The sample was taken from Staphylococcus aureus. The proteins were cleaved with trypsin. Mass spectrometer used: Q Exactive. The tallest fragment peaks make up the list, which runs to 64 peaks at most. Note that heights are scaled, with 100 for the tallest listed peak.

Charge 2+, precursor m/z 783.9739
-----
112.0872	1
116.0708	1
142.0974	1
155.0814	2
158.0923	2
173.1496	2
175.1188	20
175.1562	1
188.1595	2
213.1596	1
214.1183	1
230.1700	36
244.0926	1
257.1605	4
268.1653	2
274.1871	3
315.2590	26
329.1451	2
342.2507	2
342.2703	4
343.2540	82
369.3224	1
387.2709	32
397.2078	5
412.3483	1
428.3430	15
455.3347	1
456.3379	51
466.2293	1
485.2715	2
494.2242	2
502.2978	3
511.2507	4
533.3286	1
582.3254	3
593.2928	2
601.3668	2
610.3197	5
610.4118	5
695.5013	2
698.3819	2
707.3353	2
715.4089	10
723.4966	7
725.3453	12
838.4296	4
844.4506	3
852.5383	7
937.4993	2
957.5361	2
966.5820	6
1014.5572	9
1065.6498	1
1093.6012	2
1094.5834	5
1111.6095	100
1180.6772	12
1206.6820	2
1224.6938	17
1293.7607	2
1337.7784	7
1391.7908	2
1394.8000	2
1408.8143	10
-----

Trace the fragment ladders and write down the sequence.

A neutral mass of 1565.933 Da follows from the precursor at m/z 783.9739 with charge 2+.

Start at 19.018 (water plus a proton) and follow the y series from the C-terminus:
y1 175.1188: +156.1010 = R
y2 274.1871: +99.0683 = V
y3 387.2709: +113.0838 = L/I
y4 502.2978: +115.0269 = D
y5 601.3668: +99.0690 = V
y6 715.4089: +114.0421 = N
y7 844.4506: +129.0417 = E
y8 957.5361: +113.0855 = L/I
y9 1014.5572: +57.0211 = G
y10 1111.6095: +97.0523 = P
y11 1224.6938: +113.0843 = L/I
From the final y ion to the whole peptide (MH+): 342.25 = L/I with the terminal +229.16

Starting from a proton (1.007), the b series reads from the N-terminus:
b1 343.2540: +342.2467 = L/I with the terminal +229.16
b2 456.3379: +113.0839 = L/I
b4 610.4118: +154.0739 = possibly G + P (order not shown)
b5 723.4966: +113.0848 = L/I
b6 852.5383: +129.0417 = E
b7 966.5820: +114.0437 = N
b8 1065.6498: +99.0678 = V
b9 1180.6772: +115.0274 = D
b10 1293.7607: +113.0835 = L/I
Gap from the last b ion to MH+ - H2O: 255.17 = possibly R + V (order not shown)

The matched sequence, (tmt)-LIPGLENVDIVR, has a theoretical mass of 1565.934 Da. These steps cannot tell L from I.

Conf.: 0.99
Peak annotations: 1111.61 (y10); 343.25 (b1); 456.34 (b2); 230.17 (whole tag); 387.27 (y3); 315.26 (a1); 175.12 (y1); 1224.69 (y11); 428.34 (a2); 1180.68 (b9); 715.41 (y6); 1014.56 (y9); 852.54 (b6); 723.50 (b5); 966.58 (b7); 610.41 (b4); 397.21 (int PGLE); 610.32 (int PGLENV); 1094.58 (y10-NH3); 257.16 (y2-NH3); 511.25 (int PGLEN); 844.45 (y7); 274.19 (y2); 502.30 (y4); 698.38 (y6-NH3); 158.09 (y1-NH3); 957.54 (y8); 155.08 (int PG); 485.27 (y4-NH3); 1093.60 (y10-H2O); 268.17 (int IPG); 601.37 (y5); 329.15 (int NVD); 1293.76 (b10); 695.50 (a5); 1206.68 (y11-H2O); 213.16 (int IV); 1065.65 (b8); 244.09 (int EN); 112.09 (Imm-R-NH3); 214.12 (int NV)